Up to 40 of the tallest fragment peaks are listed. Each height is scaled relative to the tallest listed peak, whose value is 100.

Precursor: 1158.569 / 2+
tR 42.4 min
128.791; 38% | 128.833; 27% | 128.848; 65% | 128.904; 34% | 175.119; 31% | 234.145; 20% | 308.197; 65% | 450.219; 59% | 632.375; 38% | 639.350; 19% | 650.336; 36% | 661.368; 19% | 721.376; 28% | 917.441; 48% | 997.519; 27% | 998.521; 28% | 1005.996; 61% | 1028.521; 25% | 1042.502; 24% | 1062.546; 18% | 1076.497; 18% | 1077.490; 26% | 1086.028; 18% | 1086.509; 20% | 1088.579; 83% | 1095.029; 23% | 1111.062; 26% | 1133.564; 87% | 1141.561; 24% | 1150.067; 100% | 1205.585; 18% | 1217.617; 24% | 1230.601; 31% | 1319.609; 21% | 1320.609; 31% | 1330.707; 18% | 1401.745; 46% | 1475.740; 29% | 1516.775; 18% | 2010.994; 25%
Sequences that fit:
1) SSSPAMRDMLKDLYASISESK (prob. 90%)
Formula: C97H162N26O35S2
Calculated monoisotopic mass: 2315.1137 Da
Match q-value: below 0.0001
From protein: Uncharacterized protein (Amuc_0126, B2ULS6)
Protein's organism: Akkermansia muciniphila
Measured neutral mass: 2315.123 Da
Labelled peaks:
234.15 → y2
450.22 → y4
650.34 → y6
721.38 → y7
997.52 → y9
1076.50 → b10
1319.61 → b12
998.52 → y9 isotope
1320.61 → b12 isotope

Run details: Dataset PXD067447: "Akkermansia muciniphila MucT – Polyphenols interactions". The material is from Akkermansia muciniphila ATCC BAA-835. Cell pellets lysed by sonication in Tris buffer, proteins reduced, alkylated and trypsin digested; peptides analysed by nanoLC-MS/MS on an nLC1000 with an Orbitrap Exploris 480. The sample: strain: MucT (ATCC BAA-835); material: cells; medium: basal medium; treatment: vehicle control; time: 21 h. Proteins were proteolysed with trypsin. Instrument: Orbitrap Exploris 480; fragmentation: HCD.